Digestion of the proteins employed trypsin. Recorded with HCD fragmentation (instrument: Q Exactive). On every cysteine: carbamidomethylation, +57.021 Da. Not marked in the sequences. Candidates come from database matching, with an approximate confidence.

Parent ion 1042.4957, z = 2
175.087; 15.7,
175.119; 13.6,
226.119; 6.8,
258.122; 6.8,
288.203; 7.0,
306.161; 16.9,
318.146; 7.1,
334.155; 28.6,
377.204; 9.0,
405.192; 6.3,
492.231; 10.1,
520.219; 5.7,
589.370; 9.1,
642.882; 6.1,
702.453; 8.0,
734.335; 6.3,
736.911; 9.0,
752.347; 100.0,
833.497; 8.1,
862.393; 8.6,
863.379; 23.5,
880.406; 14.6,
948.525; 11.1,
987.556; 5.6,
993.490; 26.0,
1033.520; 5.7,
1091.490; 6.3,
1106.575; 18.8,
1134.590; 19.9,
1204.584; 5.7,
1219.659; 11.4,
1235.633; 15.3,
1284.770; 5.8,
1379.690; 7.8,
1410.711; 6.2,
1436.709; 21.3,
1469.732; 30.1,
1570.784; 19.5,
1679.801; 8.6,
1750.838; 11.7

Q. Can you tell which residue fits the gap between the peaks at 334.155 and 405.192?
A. The difference is 71.037, which corresponds to alanine (A), residue mass 71.037.

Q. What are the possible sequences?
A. FWADQGCLLLQPYDTEK
Est. probability: 99%

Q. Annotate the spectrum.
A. 752.347 -> y6, 334.155 -> b2, 993.490 -> y8, 863.379 -> y7-NH3, 1436.709 -> y12, 1106.575 -> y9, 306.161 -> a2, 880.406 -> y7, 1750.838 -> y15, 1219.659 -> y10, 492.231 -> y4, 377.204 -> y3, 1679.801 -> y14, 862.393 -> y7-H2O, 1379.690 -> y11, 258.122 -> WA internal, 226.119 -> QP internal, 405.192 -> b3, 1091.490 -> b9, 734.335 -> y6-H2O, 520.219 -> b4, 1204.584 -> b10

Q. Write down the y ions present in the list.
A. y3, y4, y6, y7, y8, y9, y10, y11, y12, y14 and y15.

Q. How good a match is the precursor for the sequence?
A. The calculated value is m/z 1042.4933, and the resulting error is +2.3 ppm.